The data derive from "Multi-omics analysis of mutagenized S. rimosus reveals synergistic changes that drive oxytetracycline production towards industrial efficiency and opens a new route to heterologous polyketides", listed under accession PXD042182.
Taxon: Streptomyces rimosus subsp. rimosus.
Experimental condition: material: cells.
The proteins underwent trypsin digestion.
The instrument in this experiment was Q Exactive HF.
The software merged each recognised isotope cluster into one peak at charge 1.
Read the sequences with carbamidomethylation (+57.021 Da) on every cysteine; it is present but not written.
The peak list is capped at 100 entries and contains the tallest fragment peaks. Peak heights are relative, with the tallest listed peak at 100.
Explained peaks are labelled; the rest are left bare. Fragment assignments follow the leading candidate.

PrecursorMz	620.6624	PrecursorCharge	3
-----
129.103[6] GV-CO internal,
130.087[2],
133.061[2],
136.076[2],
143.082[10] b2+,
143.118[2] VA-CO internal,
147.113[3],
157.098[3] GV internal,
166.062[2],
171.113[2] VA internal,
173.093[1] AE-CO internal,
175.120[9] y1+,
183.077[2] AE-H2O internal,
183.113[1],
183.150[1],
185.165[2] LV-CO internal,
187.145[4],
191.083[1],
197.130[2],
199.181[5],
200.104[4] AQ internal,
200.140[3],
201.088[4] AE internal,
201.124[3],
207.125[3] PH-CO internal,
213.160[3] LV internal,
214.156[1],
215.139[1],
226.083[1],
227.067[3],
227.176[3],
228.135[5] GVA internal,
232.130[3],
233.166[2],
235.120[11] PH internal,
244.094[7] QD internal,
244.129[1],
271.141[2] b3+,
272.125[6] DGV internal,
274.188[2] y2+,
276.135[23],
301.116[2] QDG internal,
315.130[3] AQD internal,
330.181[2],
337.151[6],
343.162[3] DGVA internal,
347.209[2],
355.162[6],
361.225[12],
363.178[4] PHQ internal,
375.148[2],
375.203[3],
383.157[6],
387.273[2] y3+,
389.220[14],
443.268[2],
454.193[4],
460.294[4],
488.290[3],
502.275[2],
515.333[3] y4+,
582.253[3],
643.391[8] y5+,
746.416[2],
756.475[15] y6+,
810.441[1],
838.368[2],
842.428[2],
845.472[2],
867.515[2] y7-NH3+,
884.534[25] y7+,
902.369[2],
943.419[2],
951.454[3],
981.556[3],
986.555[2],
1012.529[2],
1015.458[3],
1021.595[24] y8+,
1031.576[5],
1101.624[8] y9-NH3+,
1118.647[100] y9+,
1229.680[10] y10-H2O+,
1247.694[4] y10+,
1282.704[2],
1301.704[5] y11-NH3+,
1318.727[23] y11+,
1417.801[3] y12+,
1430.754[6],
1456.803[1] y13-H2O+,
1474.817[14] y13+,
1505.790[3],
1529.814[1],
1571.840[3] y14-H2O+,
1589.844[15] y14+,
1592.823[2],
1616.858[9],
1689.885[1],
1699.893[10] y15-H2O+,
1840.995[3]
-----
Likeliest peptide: AAQDGVAEPHQLQQLVR (secure, 99%)
Formula: C79H130N26O26
Share of listed intensity explained: 65%
Bond coverage: 15 of 16
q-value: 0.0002
Protein match: Ribonuclease J (rnj, A0ABY3YXA4)
Protein's organism: Streptomyces rimosus